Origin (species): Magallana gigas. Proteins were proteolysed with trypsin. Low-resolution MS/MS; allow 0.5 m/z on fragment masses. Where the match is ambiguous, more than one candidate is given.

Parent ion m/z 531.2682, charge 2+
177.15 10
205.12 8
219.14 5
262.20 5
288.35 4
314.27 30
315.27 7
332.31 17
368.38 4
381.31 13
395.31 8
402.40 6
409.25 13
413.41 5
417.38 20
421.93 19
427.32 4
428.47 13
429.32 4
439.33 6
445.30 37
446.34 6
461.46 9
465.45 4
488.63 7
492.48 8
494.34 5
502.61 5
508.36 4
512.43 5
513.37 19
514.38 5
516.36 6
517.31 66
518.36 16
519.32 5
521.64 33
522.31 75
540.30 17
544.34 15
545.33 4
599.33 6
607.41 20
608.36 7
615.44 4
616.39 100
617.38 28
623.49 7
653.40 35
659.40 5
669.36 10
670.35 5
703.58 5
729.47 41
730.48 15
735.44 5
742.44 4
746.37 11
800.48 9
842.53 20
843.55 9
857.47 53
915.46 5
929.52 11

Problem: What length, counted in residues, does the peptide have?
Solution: Residues: 9.

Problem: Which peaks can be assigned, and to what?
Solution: 439.33 y3; 540.30 y4; 653.40 y5; 800.48 y6; 857.47 y7; 205.12 b2; 262.20 b3; 409.25 b4; 623.49 b6; 915.46 b8; 177.15 a2

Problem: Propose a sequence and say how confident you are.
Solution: GFGFITYEK
Est. probability: 0.99